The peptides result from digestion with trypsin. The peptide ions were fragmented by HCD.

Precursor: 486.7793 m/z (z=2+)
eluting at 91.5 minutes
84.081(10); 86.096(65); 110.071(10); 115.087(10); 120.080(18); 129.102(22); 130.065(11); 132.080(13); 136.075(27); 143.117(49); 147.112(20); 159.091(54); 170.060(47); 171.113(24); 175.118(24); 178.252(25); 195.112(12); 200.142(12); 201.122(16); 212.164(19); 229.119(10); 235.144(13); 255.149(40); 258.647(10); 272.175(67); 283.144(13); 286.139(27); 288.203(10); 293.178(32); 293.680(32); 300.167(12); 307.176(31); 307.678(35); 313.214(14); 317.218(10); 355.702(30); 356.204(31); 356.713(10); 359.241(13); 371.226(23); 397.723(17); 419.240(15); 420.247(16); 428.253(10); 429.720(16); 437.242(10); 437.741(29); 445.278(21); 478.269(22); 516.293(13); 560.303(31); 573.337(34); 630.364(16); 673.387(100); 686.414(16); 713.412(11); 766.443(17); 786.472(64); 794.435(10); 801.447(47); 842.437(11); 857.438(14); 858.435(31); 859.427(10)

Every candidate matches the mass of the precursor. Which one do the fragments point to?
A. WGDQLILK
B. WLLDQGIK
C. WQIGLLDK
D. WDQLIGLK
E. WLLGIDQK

Choose B, WLLDQGIK.

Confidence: 99%
Fragment ions:
673.387: y6
272.175: a2
86.096: Imm-L/I
786.472: y7
159.091: Imm-W
560.303: y5
129.102: y1-H2O
478.269: prec-NH3++
445.278: y4
147.112: y1
300.167: b2
428.253: y4-NH3
317.218: y3
84.081: Imm-K-NH3